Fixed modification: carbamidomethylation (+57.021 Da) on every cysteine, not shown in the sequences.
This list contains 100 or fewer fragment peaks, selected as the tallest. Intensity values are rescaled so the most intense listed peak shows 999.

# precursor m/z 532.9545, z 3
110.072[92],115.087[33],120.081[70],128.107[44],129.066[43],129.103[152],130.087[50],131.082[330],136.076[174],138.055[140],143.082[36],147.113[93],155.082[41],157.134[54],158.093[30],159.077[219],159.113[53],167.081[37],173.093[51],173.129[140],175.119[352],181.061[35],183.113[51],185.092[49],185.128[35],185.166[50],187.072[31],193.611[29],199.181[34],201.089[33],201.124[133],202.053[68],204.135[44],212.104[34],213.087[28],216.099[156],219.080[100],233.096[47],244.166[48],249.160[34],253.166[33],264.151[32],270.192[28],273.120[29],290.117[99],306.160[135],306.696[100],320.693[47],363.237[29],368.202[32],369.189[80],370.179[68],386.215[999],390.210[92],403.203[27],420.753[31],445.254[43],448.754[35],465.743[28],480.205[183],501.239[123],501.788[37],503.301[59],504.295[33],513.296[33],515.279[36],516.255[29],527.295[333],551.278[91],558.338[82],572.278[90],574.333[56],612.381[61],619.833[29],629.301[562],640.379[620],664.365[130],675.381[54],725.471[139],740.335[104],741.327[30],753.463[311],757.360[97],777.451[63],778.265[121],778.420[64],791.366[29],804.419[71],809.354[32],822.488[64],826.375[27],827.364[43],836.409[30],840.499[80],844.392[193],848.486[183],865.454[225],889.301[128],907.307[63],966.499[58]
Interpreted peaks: 175.12 y1; 386.22 y3; 193.61 y3++; 501.24 y4; 572.28 y5; 629.30 y6; 757.36 y7; 844.39 y8; 270.19 b2; 527.30 b4; 264.15 b4++; 640.38 b5; 320.69 b5++; 753.46 b6; 840.50 b7; 420.75 b7++; 513.30 b9++; 158.09 y1-NH3; 368.20 y3-H2O; 369.19 y3-NH3; 740.34 y7-NH3; 370.18 y7-H2O++; 826.38 y8-H2O; 827.36 y8-NH3; 253.17 b2-NH3; 822.49 b7-H2O; 612.38 a5; 725.47 a6; 129.07 GA internal; 159.08 AD-CO internal; 173.13 IS-CO internal; 183.11 IS-H2O internal; 185.09 DP-CO internal; 187.07 AD internal; 201.12 IS internal; 212.10 PN internal; 213.09 DP internal; 216.10 SQ internal; 273.12 SQG internal
Best match: LRQELISQGADPNR
Probability: 99%
Also possible: none in contention
Chemical formula: C66H113N23O23 | Precursor error: +2.3 ppm | Share of listed intensity explained: 55% | Backbone bonds with an ion: 10 of 13 | Protein's organism: Ectocarpus siliculosus | Measured neutral mass: 1595.842 Da

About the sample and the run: Material from Ectocarpus siliculosus was analysed. Experimental condition: strain: Ec32; material: histones from isolated nuclei; extract: acid-extracted histones, SDS-PAGE gel band, protease digest. Digestion: trypsin. Instrument used: Q Exactive HF-X. Fragmentation used: HCD.